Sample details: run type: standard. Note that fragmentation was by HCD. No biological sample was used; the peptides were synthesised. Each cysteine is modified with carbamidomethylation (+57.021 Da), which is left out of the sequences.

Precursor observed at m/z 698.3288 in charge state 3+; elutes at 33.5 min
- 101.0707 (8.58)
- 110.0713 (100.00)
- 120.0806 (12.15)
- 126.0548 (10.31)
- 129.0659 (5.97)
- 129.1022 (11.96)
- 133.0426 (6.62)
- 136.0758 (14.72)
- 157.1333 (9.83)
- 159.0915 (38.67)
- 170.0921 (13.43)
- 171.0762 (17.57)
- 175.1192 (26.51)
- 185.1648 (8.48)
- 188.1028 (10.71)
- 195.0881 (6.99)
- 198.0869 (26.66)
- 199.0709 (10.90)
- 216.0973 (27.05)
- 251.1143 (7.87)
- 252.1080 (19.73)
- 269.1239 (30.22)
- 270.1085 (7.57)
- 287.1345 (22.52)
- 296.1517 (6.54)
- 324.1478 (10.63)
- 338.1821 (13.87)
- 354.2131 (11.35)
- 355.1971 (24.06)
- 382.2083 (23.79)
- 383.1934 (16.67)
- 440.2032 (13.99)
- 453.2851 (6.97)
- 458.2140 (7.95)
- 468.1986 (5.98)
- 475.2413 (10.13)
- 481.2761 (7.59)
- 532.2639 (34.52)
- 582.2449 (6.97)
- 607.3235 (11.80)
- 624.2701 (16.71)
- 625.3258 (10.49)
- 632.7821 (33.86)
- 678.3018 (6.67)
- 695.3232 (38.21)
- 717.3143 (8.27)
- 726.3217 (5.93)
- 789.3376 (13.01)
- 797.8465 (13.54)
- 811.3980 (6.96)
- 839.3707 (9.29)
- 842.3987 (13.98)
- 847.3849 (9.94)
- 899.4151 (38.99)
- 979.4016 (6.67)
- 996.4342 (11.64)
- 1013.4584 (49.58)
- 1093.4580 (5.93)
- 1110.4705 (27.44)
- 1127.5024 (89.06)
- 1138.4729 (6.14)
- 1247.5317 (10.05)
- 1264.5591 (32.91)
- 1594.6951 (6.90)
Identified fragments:
y1: 175.1192
y2: 338.1821
y3: 475.2413
y4: 532.2639
y5: 695.3232
y6: 842.3987
y7: 899.4151
y8: 1013.4584
y9: 1127.5024
y10: 1264.5591
y10++: 632.7821
y13: 1594.6951
y13++: 797.8465
y14++: 847.3849
b2: 216.0973
b3: 287.1345
y3-NH3: 458.2140
y5-NH3: 678.3018
y8-NH3: 996.4342
y9-NH3: 1110.4705
y10-NH3: 1247.5317
y10-NH3++: 624.2701
y11-NH3++: 717.3143
y13-NH3++: 789.3376
b2-H2O: 198.0869
b2-NH3: 199.0709
b3-H2O: 269.1239
b3-NH3: 270.1085
b4-H2O: 382.2083
b4-NH3: 383.1934
b5-H2O: 481.2761
b7-H2O: 625.3258
a1: 101.0707
a2: 188.1028
int. GH: 195.0881
int. HN: 252.1080
int. WH-CO: 296.1517
int. WH: 324.1478
int. GSWH: 468.1986
imm(H): 110.0713
imm(F): 120.0806
imm(Y): 136.0758
imm(W): 159.0915
Plausible peptides:
1) QSALVGSWHNNGFYGHYR	0.99
Calculated monoisotopic mass: 2091.9664 Da
Mass error: -0.9 ppm
Explained intensity: 82%
Bonds covered: 14 of 17
Residues the ladder does not order: Q1-S2, G6-W8